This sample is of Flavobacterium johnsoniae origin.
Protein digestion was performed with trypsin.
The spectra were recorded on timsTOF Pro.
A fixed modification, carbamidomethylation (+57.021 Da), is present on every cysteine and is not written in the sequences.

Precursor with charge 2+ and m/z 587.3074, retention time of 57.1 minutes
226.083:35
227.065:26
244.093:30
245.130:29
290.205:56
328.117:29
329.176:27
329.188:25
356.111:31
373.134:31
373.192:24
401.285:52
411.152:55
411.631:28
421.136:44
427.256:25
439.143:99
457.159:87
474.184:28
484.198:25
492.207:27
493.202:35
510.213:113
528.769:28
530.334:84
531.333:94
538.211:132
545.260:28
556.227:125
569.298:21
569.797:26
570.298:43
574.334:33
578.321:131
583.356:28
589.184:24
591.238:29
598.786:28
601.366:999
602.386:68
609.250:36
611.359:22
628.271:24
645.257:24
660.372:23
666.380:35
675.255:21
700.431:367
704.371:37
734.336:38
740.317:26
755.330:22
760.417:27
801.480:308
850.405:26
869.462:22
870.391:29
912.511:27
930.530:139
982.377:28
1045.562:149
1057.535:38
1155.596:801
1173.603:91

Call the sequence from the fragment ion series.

A neutral mass of 1172.600 Da follows from the precursor at m/z 587.3074 with charge 2+.

The y series is read from the C-terminus and starts from water plus a proton (19.018):
y 401.285: +382.267 = residues not identified by this step
y 530.334: +129.049 = E
y 601.366: +71.032 = A
y 700.431: +99.065 = V
y 801.480: +101.049 = T
y 930.530: +129.050 = E
y 1045.562: +115.032 = D
Delta mass, final y ion to intact peptide (MH+): 128.05 = Q

Series: b; read from: N-terminus; start: a proton (1.007):
b2 244.093: +243.086 = possibly D + Q, or E + N, or G + W (order not shown)
b3 373.134: +129.041 = E
b4 474.184: +101.050 = T

Putting the steps together: QDETVAE<gap 382.267>. This is not a full sequence.

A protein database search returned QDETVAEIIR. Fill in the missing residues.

The gap of 382.267 is IIR, calculated 382.269.
Total: 1172.604 Da calculated, 1172.600 Da from the precursor.

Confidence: 99%
Identified fragments: 226.083 b2-H2O; 227.065 b2-NH3; 244.093 b2; 356.111 b3-NH3; 373.134 b3; 401.285 y3; 427.256 int(AEII); 457.159 b4-NH3; 474.184 b4; 530.334 y4; 556.227 b5-NH3; 583.356 y5-H2O; 601.366 y5; 700.431 y6; 755.330 b7-H2O; 801.480 y7; 912.511 y8-H2O; 930.530 y8; 1045.562 y9; 1173.603 parent